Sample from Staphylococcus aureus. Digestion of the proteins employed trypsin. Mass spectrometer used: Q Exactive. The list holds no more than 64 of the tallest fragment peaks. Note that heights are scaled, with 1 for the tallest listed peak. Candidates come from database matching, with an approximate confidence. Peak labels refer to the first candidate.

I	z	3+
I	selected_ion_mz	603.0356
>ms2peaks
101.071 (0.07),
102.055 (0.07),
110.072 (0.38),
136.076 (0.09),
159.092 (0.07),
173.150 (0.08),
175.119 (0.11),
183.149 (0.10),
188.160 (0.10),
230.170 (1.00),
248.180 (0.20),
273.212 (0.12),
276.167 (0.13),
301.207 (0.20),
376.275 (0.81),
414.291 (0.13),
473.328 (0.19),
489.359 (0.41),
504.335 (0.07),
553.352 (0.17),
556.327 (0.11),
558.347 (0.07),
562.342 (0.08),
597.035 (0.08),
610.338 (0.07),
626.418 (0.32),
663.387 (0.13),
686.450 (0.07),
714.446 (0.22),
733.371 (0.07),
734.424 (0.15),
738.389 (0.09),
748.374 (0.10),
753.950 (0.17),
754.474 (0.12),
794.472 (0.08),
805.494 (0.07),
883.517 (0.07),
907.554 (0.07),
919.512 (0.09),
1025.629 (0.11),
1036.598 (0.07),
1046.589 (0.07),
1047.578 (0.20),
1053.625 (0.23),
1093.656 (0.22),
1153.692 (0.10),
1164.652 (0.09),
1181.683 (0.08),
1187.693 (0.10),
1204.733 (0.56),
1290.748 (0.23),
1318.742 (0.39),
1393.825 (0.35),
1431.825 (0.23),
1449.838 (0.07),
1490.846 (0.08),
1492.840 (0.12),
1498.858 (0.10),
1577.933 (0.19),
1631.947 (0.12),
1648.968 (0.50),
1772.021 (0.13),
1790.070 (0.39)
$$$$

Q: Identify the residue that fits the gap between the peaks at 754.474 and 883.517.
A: Measured gap 129.043 versus residue mass 129.043: a match to glutamate (E).

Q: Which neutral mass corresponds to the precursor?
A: 1806.085 Da, i.e. (m/z − 1.00728) × 3.

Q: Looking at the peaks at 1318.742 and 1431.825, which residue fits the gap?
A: Spacing 113.083 -> leucine or isoleucine (L/I), residue mass 113.084.

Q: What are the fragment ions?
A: 376.275 y1+, 489.359 y2+, 626.418 y3+, 754.474 y4+, 883.517 y5+, 1093.656 y7+, 753.950 y11++, 301.207 b1+, 414.291 b2+, 558.347 b4+, 714.446 b5+, 1053.625 b8+, 1181.683 b9+, 1318.742 b10+, 1431.825 b11+, 794.472 b6-NH3+, 907.554 b7-NH3+, 1036.598 b8-NH3+, 1164.652 b9-NH3+, 273.212 a1+, 686.450 a5+, 1025.629 a8+, 1153.692 a9+, 1290.748 a10+, 597.035 precursor-H2O+++, 101.071 immonium Q, 102.055 immonium E, 110.072 immonium H, 230.170 cleaved tag

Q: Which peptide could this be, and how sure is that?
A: [TMT6plex]-AIGSRPIEQHIK[TMT6plex]
Match probability: 99%

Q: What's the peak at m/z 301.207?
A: The peak at m/z 301.207 belongs to b1+, i.e. the first residue (A), charge 1+.

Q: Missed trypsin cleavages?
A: No.

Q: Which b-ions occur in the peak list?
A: b1, b2, b4, b5, b8, b9, b10 and b11.

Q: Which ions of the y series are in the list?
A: y1, y2, y3, y4, y5, y7 and y11.